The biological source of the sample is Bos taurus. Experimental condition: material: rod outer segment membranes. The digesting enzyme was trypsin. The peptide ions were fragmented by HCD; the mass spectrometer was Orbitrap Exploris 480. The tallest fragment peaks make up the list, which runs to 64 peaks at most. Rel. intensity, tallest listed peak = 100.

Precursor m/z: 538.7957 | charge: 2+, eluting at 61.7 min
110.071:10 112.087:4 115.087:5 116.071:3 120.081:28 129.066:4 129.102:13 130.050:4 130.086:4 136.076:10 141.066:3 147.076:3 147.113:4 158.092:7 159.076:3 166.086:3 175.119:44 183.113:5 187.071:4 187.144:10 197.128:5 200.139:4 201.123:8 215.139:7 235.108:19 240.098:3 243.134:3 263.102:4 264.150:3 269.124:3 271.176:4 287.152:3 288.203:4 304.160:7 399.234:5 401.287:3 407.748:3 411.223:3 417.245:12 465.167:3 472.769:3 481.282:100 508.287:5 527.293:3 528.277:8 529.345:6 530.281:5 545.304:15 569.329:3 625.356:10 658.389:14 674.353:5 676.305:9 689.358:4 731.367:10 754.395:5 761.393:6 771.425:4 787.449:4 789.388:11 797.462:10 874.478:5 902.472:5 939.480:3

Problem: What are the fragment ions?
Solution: 481.282 is y7^2+, 175.119 is y1, 120.081 is imm F, 235.108 is a2, 658.389 is y5, 789.388 is b6, 797.462 is y6-17, 676.305 is b5, 158.092 is y1-17, 529.345 is y4, 761.393 is a6, 530.281 is precursor-17^2+, 874.478 is a7, 902.472 is b7, 399.234 is y6-17^2+, 112.087 is imm R-17, 263.102 is b2, 271.176 is y2-17, 288.203 is y2, 472.769 is y7-17^2+, 407.748 is y6^2+, 527.293 is internal REQI, 401.287 is y3

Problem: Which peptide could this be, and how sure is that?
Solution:
- DFREQILR [99%]